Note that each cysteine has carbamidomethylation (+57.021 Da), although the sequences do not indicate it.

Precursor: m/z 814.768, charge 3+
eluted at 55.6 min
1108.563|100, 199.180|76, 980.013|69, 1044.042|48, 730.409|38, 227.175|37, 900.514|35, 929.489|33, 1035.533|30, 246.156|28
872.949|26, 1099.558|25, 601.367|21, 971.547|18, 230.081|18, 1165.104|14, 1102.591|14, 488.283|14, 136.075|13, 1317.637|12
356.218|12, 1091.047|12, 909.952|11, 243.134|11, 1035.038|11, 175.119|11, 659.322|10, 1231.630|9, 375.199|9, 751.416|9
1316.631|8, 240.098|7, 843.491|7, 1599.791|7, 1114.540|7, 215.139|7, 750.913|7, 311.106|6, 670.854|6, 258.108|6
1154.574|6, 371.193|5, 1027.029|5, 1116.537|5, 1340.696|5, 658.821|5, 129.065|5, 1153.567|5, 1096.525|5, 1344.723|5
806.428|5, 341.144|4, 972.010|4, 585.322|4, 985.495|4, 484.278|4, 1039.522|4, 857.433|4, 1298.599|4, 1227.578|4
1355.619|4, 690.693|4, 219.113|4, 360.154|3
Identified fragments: 175.119 -> y1 +R | 246.156 -> y2 +A | 375.199 -> y3 +E | 488.283 -> y4 +I | 601.367 -> y5 +I | 730.409 -> y6 +E | 843.491 -> y7 +I | 900.514 -> y8 +G | 971.547 -> y9 +A | 1102.591 -> y10 +M | 1231.630 -> y11 +E | 1344.723 -> y12 +L | 750.913 -> y13(2+) +R | 872.949 -> y15(2+) +DE | 929.489 -> y16(2+) +L | 980.013 -> y17(2+) +T | 1044.042 -> y18(2+) +Q | 1108.563 -> y19(2+) +E | 1165.104 -> y20(2+) +L | 227.175 -> b2 +LL | 356.218 -> b3 +E | 484.278 -> b4 +Q | 585.322 -> b5 +T | 1340.696 -> b11 | 670.854 -> b11(2+) | 1599.791 -> b14 +MAG | 806.428 -> y14-H2O(2+) | 1035.038 -> y18-H2O(2+) | 1035.533 -> y18-NH3(2+) | 1099.558 -> y19-H2O(2+) | 199.180 -> a2 | 129.065 -> int AG | 215.139 -> int TL | 240.098 -> int EQ-H2O | 243.134 -> int LE | 258.108 -> int EQ | 371.193 -> int LEQ | 751.416 -> y13(2+) iso1
Top candidate: LLEQTLDERLEMAGIEIIEAR (confidence 0.99)
Calculated monoisotopic mass: 2441.2836 Da
Matched intensity: 82%
Backbone bonds with an ion: 19 of 20
Order not shown by the fragments: D7-E8

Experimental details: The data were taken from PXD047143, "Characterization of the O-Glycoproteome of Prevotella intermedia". The sample material stems from Prevotella intermedia ATCC 25611 = DSM 20706. Proteins were cut into peptides with trypsin. The experiment used Orbitrap Fusion Lumos as its mass spectrometer.